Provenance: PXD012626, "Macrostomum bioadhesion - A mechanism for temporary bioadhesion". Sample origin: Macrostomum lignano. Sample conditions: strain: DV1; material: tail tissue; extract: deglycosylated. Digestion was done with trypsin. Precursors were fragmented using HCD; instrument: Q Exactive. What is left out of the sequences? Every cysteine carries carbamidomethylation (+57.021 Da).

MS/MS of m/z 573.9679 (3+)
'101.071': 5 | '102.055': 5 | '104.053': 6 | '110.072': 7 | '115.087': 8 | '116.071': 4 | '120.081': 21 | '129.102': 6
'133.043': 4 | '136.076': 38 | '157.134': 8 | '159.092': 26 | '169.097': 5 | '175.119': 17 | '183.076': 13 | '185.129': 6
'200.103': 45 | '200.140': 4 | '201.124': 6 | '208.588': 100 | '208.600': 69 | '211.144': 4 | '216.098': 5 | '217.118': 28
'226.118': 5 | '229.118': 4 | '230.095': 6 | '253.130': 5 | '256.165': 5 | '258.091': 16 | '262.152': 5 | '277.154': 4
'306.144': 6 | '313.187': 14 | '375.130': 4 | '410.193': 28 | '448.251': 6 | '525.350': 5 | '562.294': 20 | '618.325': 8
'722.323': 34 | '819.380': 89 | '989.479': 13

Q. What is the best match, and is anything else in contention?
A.
1. AQIAAYLGLPCNSVSR 0.99

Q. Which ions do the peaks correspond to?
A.
819.380	y7
200.103	b2
136.076	imm Y
722.323	y6
410.193	y7^2
562.294	y5
175.119	y1
258.091	internal-PC
313.187	b3
989.479	y9
183.076	b2-NH3
157.134	internal-IA-CO
618.325	b6
185.129	internal-IA
306.144	internal-AAY
230.095	internal-PC-CO
448.251	y4
101.071	imm Q
262.152	y2
256.165	internal-IAA
277.154	internal-YL
133.043	imm C(cam)
211.144	internal-LP

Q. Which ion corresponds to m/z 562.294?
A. m/z 562.294 is due to y5, that is, the last 5 residues (NSVSR), charge 1+.

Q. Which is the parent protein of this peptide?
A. Ldh_1_C domain-containing protein (A0A1I8F264), residues 171 to 186 (other genes whose proteins hold it: 2).

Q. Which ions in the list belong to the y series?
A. y1, y2, y4, y5, y6, y7 and y9.

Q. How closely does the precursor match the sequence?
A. The calculated m/z equals 573.9664; accordingly, the error equals +2.6 ppm.